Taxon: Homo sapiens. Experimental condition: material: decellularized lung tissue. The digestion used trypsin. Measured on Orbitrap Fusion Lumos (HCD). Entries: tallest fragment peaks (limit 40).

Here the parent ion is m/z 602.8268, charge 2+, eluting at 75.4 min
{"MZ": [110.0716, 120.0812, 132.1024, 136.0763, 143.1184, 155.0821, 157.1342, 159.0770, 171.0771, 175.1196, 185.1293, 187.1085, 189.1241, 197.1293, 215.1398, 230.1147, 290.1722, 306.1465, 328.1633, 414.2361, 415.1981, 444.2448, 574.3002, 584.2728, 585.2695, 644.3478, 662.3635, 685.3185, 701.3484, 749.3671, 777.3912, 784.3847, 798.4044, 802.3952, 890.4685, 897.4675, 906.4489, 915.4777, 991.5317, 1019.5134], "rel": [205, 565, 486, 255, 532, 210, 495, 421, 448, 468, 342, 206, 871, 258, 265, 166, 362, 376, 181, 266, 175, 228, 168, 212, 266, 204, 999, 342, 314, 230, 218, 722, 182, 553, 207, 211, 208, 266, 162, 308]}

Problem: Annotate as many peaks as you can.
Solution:
m/z 132.1024: y1
m/z 189.1241: y2
m/z 290.1722: y3
m/z 197.1293: b2
m/z 701.3484: b8
m/z 802.3952: b9
m/z 915.4777: b10
m/z 784.3847: b9-H2O
m/z 897.4675: b10-H2O

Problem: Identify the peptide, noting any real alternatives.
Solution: VPGTSTSATLTGL
Probability correct: 99%
Next best: n/a

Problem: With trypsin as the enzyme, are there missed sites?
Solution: It has none.